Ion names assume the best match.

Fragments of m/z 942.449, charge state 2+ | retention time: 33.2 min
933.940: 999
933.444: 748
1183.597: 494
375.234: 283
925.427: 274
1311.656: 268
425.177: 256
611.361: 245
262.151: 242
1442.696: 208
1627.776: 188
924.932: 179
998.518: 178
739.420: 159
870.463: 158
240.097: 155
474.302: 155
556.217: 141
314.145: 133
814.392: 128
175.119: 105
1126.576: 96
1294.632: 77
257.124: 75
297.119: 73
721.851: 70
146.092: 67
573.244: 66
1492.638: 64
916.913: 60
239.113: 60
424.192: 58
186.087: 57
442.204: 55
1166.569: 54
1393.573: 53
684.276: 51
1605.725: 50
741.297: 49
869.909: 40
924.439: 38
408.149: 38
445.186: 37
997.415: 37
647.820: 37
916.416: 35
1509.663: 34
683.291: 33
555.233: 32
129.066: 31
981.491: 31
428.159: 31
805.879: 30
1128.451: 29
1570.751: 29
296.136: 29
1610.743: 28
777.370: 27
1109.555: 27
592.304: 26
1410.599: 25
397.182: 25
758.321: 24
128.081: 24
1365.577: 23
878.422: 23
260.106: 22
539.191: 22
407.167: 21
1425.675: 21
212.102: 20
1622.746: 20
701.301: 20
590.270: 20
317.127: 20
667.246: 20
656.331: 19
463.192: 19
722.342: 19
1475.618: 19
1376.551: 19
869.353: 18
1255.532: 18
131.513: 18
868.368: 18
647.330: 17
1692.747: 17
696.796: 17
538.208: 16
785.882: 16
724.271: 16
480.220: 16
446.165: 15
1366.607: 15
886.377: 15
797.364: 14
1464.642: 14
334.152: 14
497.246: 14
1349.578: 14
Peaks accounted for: 175.119 is y1, 262.151 is y2, 375.234 is y3, 474.302 is y4, 611.361 is y5, 739.420 is y6, 870.463 is y7, 998.518 is y8, 1126.576 is y9, 1183.597 is y10, 592.304 is y10^2+, 1311.656 is y11, 656.331 is y11^2+, 1442.696 is y12, 721.851 is y12^2+, 1570.751 is y13, 785.882 is y13^2+, 1627.776 is y14, 814.392 is y14^2+, 878.422 is y15^2+, 257.124 is b2, 314.145 is b3, 442.204 is b4, 573.244 is b5, 701.301 is b6, 758.321 is b7, 886.377 is b8, 1410.599 is b12, 1509.663 is b13, 1622.746 is b14, 981.491 is y8-NH3, 1109.555 is y9-NH3, 1166.569 is y10-NH3, 1294.632 is y11-NH3, 647.330 is y11-H2O^2+, 647.820 is y11-NH3^2+, 1425.675 is y12-NH3, 777.370 is y13-NH3^2+, 1610.743 is y14-NH3, 805.879 is y14-NH3^2+, 869.909 is y15-NH3^2+, 239.113 is b2-H2O, 240.097 is b2-NH3, 296.136 is b3-H2O, 297.119 is b3-NH3, 424.192 is b4-H2O, 425.177 is b4-NH3, 555.233 is b5-H2O, 556.217 is b5-NH3, 683.291 is b6-H2O, 684.276 is b6-NH3, 741.297 is b7-NH3, 868.368 is b8-H2O, 869.353 is b8-NH3, 997.415 is b9-NH3, 1128.451 is b10-NH3, 1255.532 is b11-H2O, 1393.573 is b12-NH3, 696.796 is b12-H2O^2+, 1492.638 is b13-NH3, 1605.725 is b14-NH3, 1692.747 is b15-NH3, 933.444 is p-H2O^2+, 933.940 is p-NH3^2+, 186.087 is int. QG, 260.106 is int. QM, 317.127 is int. GQM, 445.186 is int. QGQM
Ranked matches: {"QQGQMQGQQMQHVISR": 0.99}
Elemental formula: C75H126N28O25S2
Calculated mass: 1882.8890 Da
Intensity explained: 86%
Cleavages seen: 15 of 15
Residues the ladder does not order: none

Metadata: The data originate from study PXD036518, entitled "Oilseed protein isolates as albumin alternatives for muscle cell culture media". Digestion: trypsin. Measured on Orbitrap Exploris 480 (HCD).